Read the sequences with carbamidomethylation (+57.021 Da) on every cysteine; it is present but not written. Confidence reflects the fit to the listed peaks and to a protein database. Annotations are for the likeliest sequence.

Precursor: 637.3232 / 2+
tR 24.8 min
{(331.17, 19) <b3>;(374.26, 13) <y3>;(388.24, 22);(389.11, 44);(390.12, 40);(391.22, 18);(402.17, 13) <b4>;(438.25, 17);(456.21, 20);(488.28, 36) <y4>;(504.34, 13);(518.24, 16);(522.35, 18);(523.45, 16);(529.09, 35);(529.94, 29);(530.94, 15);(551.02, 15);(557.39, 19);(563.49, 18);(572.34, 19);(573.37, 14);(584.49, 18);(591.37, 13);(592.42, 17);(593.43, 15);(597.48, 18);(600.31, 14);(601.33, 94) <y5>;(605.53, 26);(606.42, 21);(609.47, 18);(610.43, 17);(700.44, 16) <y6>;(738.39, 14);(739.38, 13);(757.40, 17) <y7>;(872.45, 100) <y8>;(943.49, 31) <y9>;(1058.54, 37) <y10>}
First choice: TNDAN(deam)GVINNLK (99%)
PTMs: deamidation on N5; Elemental formula: C52H88N16O21; Precursor error: +0.7 ppm; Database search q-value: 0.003; Precursor neutral mass: 1272.632 Da; Residues whose order the peaks leave open: T1-N2, N10-K12

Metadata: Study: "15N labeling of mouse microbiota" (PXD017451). Digestion: trypsin. Fragmentation by CID; spectra measured on LTQ Orbitrap Elite. The fragment scans are low resolution (about ±0.5 m/z).